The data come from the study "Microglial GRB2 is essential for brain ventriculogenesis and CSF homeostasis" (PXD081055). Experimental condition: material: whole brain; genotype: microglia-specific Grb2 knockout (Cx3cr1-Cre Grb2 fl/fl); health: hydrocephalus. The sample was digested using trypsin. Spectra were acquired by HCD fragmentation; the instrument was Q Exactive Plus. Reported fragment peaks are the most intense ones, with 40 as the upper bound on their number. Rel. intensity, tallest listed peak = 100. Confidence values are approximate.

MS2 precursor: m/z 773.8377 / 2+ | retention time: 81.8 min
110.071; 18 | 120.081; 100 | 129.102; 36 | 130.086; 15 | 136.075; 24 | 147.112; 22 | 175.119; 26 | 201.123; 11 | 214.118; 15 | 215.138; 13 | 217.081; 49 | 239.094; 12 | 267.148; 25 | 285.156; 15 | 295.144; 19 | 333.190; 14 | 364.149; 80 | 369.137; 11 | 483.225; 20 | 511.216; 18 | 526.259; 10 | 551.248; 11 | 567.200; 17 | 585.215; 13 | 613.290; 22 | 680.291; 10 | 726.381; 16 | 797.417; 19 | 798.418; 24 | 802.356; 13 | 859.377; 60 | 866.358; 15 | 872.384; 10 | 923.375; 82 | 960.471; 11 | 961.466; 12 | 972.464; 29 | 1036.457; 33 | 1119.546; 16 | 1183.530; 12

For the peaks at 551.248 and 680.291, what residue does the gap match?
Here the gap is 129.043, a match for glutamate (E) with its residue mass of 129.043.

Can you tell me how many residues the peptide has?
Length: 14 residues.

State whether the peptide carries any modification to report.
Yes. Reportable: oxidation on M11.

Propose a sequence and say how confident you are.
TDFFIGGEEGM[Oxidation]AEK (firm, 99%)

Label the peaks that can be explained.
147.11 → y1
551.25 → y5
680.29 → y6
866.36 → y8
923.38 → y9
1036.46 → y10
1183.53 → y11
217.08 → b2
364.15 → b3
511.22 → b4
129.10 → y1-H2O
130.09 → y1-NH3
802.36 → y8-CH4SO
859.38 → y9-CH4SO
972.46 → y10-CH4SO
483.23 → a4
267.15 → internal-FF-CO
295.14 → internal-FF
120.08 → F immonium

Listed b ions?
b2, b3 and b4.

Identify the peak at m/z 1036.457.
The signal at m/z 1036.457 is annotated y10: the last 10 residues (IGGEEGMAEK), charge 1+.

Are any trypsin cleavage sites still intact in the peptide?
It has none.